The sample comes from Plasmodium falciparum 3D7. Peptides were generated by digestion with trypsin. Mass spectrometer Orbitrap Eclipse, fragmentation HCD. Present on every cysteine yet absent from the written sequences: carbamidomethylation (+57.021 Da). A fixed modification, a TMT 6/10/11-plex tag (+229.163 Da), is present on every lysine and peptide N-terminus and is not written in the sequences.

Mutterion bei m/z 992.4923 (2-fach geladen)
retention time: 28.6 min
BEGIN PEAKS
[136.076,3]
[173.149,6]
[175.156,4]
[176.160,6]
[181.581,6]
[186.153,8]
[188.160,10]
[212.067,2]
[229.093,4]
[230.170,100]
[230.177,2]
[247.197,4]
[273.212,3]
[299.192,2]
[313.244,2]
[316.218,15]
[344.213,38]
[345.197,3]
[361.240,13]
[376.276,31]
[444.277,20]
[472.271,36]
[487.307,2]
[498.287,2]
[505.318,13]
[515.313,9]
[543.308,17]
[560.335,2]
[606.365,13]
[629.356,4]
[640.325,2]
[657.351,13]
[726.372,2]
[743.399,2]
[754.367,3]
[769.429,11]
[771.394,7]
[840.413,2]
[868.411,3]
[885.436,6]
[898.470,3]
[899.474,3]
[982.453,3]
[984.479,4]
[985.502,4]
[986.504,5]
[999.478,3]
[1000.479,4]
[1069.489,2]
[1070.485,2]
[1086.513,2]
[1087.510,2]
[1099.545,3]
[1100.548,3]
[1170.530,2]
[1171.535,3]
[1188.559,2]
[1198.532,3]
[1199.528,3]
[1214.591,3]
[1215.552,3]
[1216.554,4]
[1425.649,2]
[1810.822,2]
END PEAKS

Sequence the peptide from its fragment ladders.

A neutral mass of 1982.970 Da follows from the precursor at m/z 992.4923 with charge 2+.

y ladder (C-terminus first), start = water + proton (19.018):
y1 376.276: +357.258 = K(+229.16)
y2 505.318: +129.042 = E
y3 606.365: +101.047 = T
y4 769.429: +163.064 = Y
y5 898.470: +129.041 = E
y6 985.502: +87.032 = S
y7 1099.545: +114.043 = N
Delta (MH+ - last y): 884.43 = a gap, not read here

Stepping through the b ions from the N-terminus, beginning from a proton (1.007):
b1 344.213: +343.206 = N with the terminal +229.16
b2 472.271: +128.058 = Q
b3 543.308: +71.037 = A
b4 657.351: +114.043 = N
b5 771.394: +114.043 = N
b6 885.436: +114.042 = N
b7 999.478: +114.042 = N
b8 1086.513: +87.035 = S
b9 1215.552: +129.039 = E

Match: NQANNNNSEYTEK, calculated mass 1982.970 Da.

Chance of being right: 99%
Explained peaks: {"y1": 376.276, "y2": 505.318, "y3": 606.365, "y4": 769.429, "y5": 898.470, "y6": 985.502, "y7": 1099.545, "b1": 344.213, "b2": 472.271, "b3": 543.308, "b4": 657.351, "b5": 771.394, "b6": 885.436, "b7": 999.478, "b8": 1086.513, "b9": 1215.552, "y2-H2O": 487.307, "b4-NH3": 640.325, "b5-NH3": 754.367, "b6-NH3": 868.411, "b7-NH3": 982.453, "b8-NH3": 1069.489, "b9-NH3": 1198.532, "a1": 316.218, "a2": 444.277, "a3": 515.313, "a4": 629.356, "a5": 743.399, "int. NN": 229.093, "Imm-Y": 136.076, "whole tag": 230.170, "y5 iso1": 899.474, "y6 iso1": 986.504, "b8-NH3 iso1": 1070.485, "b8 iso1": 1087.510, "y7 iso1": 1100.548, "b9-NH3 iso1": 1199.528}